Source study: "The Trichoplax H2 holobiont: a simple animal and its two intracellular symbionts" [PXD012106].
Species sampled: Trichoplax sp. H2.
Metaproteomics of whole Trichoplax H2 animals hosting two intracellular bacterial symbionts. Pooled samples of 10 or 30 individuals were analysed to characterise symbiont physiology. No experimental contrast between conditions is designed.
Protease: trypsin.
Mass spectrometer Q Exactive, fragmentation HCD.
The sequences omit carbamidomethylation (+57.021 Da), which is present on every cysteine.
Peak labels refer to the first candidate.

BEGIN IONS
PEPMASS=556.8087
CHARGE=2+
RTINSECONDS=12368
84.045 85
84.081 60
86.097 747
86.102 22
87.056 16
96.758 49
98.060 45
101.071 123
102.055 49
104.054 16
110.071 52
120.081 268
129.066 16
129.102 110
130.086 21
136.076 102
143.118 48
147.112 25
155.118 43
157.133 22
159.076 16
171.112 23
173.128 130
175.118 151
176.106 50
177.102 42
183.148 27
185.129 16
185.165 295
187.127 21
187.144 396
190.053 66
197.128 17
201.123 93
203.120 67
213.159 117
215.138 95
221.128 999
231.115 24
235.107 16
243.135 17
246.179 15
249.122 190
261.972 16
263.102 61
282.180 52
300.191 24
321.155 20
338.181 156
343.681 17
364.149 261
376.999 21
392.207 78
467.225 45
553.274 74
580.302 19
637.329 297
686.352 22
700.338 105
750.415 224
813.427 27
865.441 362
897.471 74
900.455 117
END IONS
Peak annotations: 175.12 y1, 338.18 y2, 553.27 y5, 700.34 y6, 813.43 y7, 900.46 y8, 213.16 b2, 300.19 b3, 321.16 y2-NH3, 282.18 b3-H2O, 185.17 a2, 86.10 Imm-L/I, 120.08 Imm-F, 136.08 Imm-Y
Top hit: VLSLFSGAYR [99%]
Calculated monoisotopic mass: 1111.6026 Da; Precursor mass error: +0.2 ppm; Share of listed intensity explained: 33%; Bonds covered: 6 of 9; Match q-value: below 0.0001; Protein: glutathione transferase (TRIADDRAFT_37840, B3RZD9); Protein positions: 34-43; Measured neutral mass: 1111.603 Da
Probably co-isolated: TFDLGIEYR (2+, m/z 557.28): 249.12 b2, 364.15 b3, 467.23 y3, 637.33 y5, 750.42 y6, 865.44 y7